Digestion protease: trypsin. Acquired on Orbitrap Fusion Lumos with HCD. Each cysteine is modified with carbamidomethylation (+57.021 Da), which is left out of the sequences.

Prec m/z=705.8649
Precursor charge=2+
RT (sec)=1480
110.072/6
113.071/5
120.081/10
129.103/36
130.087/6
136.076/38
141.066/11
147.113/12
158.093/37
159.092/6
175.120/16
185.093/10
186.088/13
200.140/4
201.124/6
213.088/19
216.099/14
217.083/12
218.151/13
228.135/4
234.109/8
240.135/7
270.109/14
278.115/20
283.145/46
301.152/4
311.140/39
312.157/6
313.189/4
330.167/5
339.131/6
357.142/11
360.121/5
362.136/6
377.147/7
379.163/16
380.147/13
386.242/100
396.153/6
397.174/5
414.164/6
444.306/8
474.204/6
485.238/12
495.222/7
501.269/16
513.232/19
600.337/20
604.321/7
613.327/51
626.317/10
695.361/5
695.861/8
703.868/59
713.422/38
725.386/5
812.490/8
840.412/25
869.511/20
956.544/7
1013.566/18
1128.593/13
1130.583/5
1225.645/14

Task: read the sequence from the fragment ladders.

Precursor neutral mass is 1409.715 Da (m/z 705.8649, charge state 2+).

y ions in order from the C-terminus, measured from water plus a proton (19.018):
y1 147.113: +128.095 = K
y2 218.151: +71.038 = A
y4 386.242: +168.091 = a mass that would fit A + P
y5 501.269: +115.027 = D
y6 600.337: +99.068 = V
y7 713.422: +113.085 = L/I
y8 812.490: +99.068 = V
y9 869.511: +57.021 = G
y10 956.544: +87.033 = S
y11 1013.566: +57.022 = G
y12 1128.593: +115.027 = D
y13 1225.645: +97.052 = P
Remaining mass between the last y ion and MH+: 185.08 = a mass that would fit A + N, or G + Q

Putting the steps together: {185.08}PDGSGVLVD{168.091}AK. This is not a full sequence. Mass does not tell L from I, so L stands for either.

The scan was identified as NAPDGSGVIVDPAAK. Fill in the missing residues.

185.08 Da is NA, whose residues add up to 185.080.
168.091 Da is PA, whose residues add up to 168.090.
Calculated mass 1409.715 Da; observed 1409.715 Da.

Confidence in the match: very strong
Fragment annotation: y4 (386.242); y13^2 (613.327); y7 (713.422); a2 (158.093); y1-H2O (129.103); y9 (869.511); y6 (600.337); int PD (213.088); int PDGSGV (513.232); y11 (1013.566); y5 (501.269); int PDG (270.109); y13 (1225.645); y2 (218.151); y12 (1128.593); b2 (186.088); y1 (147.113); int PDGS (357.142); int PD-CO (185.093); y8 (812.490); y10 (956.544); int PAA (240.135); y13-H2O^2 (604.321); int VDP (312.157); y1-NH3 (130.087); y2-NH3 (201.124); int PDGSG (414.164); y2-H2O (200.140); int GSGV (301.152)